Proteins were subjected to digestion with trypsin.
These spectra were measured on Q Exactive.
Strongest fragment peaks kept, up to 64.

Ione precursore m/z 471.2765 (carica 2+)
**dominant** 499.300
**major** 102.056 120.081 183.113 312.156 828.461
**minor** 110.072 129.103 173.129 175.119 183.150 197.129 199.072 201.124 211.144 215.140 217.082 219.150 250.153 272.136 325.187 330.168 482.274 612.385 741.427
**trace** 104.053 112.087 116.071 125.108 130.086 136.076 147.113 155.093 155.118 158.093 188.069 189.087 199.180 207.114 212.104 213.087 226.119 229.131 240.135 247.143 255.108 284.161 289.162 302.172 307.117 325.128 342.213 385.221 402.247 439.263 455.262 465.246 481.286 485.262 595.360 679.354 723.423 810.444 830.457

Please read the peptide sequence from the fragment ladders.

In neutral form, the 2+ precursor at m/z 471.2765 has a mass of 940.538 Da.

y fragments, read from the C-terminus, starting with one water and one proton (19.018):
y1 175.119: +156.101 = R
y2 289.162: +114.043 = N
y3 402.247: +113.085 = L/I
y4 499.300: +97.053 = P
y5 612.385: +113.085 = L/I
y6 741.427: +129.042 = E
y7 828.461: +87.034 = S
Gap between the last y ion and the whole peptide (MH+): 113.08 = L/I

Reading from the N-terminal end, the b series starts at a proton (1.007):
b2 201.124: +200.117 = possibly L/I + S, or T + V (order not shown)
b3 330.168: +129.044 = E

Calculated mass 940.534 Da; matched peptide LSEIPLNR. The masses do not tell L from I, so that choice is not read from the ladders.

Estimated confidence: 99%
Peak identities:
175.119,y1
289.162,y2
402.247,y3
499.300,y4
250.153,y4++
612.385,y5
741.427,y6
828.461,y7
201.124,b2
330.168,b3
158.093,y1-NH3
272.136,y2-NH3
385.221,y3-NH3
482.274,y4-NH3
595.360,y5-NH3
723.423,y6-H2O
810.444,y7-H2O
183.113,b2-H2O
312.156,b3-H2O
173.129,a2
302.172,a3
183.150,int IP-CO
189.087,int SE-CO
199.072,int SE-H2O
211.144,int IP
217.082,int SE
325.187,int PLN
102.056,imm E
112.087,imm R-NH3